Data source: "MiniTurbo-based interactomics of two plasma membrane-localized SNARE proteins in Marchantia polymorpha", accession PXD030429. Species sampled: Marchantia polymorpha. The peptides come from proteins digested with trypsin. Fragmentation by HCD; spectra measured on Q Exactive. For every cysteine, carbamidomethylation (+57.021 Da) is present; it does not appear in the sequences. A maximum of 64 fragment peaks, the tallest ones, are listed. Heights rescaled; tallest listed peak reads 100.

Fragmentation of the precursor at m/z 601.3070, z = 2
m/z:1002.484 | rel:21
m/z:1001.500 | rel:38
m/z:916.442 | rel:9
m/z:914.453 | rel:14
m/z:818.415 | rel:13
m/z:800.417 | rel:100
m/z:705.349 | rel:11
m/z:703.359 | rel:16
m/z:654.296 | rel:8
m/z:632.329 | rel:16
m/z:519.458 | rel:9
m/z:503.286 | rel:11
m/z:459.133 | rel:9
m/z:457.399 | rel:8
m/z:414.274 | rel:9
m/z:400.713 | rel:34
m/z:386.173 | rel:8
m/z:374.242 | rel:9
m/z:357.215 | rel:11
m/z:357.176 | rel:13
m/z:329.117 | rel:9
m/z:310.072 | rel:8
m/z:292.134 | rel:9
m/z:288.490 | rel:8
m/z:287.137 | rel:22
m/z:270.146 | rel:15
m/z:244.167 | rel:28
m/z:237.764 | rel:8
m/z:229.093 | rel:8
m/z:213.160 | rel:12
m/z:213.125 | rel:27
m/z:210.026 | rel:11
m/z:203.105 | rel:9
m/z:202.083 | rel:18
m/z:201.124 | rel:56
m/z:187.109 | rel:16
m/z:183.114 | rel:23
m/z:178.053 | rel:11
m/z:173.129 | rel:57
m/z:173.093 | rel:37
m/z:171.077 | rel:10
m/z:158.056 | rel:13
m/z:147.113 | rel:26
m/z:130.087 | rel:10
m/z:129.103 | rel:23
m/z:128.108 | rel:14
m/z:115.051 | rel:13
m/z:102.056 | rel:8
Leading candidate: VTSNPAEEQVK [very strong]
Mass error: +0.7 ppm
Matched intensity: 57%
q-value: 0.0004
Order taken from the database: V1-T2, Q9-V10
Explained peaks: y1 147.113; y3 374.242; y4 503.286; y5 632.329; y6 703.359; y7 800.417; y7^2+ 400.713; y8 914.453; y9 1001.500; b2 201.124; y1-H2O 129.103; y1-NH3 130.087; y3-NH3 357.215; b2-H2O 183.114; b3-H2O 270.146; a2 173.129; int. SN 202.083; int. EQV 357.176; Imm-E 102.056